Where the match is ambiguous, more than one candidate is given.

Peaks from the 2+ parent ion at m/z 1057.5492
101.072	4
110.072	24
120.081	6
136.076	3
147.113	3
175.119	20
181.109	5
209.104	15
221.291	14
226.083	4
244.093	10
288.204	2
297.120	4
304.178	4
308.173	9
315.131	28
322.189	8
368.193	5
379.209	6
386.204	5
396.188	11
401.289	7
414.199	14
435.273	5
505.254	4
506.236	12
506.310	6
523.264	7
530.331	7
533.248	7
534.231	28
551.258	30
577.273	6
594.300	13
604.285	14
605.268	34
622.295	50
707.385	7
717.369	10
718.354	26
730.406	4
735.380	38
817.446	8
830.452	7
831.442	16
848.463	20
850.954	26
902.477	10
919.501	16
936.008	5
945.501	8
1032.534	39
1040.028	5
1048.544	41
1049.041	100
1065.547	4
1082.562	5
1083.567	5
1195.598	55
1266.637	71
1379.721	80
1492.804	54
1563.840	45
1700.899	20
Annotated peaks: 101.072 -> a1, 110.072 -> Imm-H, 136.076 -> Imm-Y, 175.119 -> y1, 181.109 -> int HA-CO, 209.104 -> int HA, 226.083 -> b2-H2O, 244.093 -> b2, 288.204 -> y2, 297.120 -> b3-H2O, 308.173 -> int AVH, 315.131 -> b3, 322.189 -> int HAI, 379.209 -> int AVHA, 386.204 -> a4, 396.188 -> b4-H2O, 401.289 -> y3, 414.199 -> b4, 435.273 -> int HAIL, 523.264 -> a5, 530.331 -> y4, 533.248 -> b5-H2O, 534.231 -> b5-NH3, 551.258 -> b5, 594.300 -> a6, 604.285 -> b6-H2O, 605.268 -> b6-NH3, 622.295 -> b6, 707.385 -> a7, 717.369 -> b7-H2O, 718.354 -> b7-NH3, 730.406 -> y6, 735.380 -> b7, 817.446 -> y7, 830.452 -> b8-H2O, 831.442 -> b8-NH3, 848.463 -> b8, 850.954 -> y15(2+), 902.477 -> b9-NH3, 919.501 -> b9, 936.008 -> y17(2+), 945.501 -> y8, 1032.534 -> y9, 1048.544 -> prec-H2O(2+), 1049.041 -> prec-NH3(2+), 1065.547 -> b10-NH3, 1082.562 -> b10, 1083.567 -> b10 13C, 1195.598 -> y10, 1266.637 -> y11, 1379.721 -> y12, 1492.804 -> y13, 1563.840 -> y14, 1700.899 -> y15
Call: QDAVHAILAYSQSAEELLR (near certain)
Modifications: none; Precursor error: +1.6 ppm; Protein: Uncharacterized protein C3orf38 (C3orf38, Q5JPI3); Position in protein: 44-62; Species: Homo sapiens

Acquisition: The sample comes from Homo sapiens. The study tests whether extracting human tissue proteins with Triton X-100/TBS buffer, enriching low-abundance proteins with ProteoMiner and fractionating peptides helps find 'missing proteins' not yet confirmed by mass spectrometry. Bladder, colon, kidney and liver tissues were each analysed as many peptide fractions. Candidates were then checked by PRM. Recorded for this sample: material: kidney tissue; method: LC-MS/MS, Q Exactive HF. Protease: trypsin. The spectra were recorded with HCD fragmentation.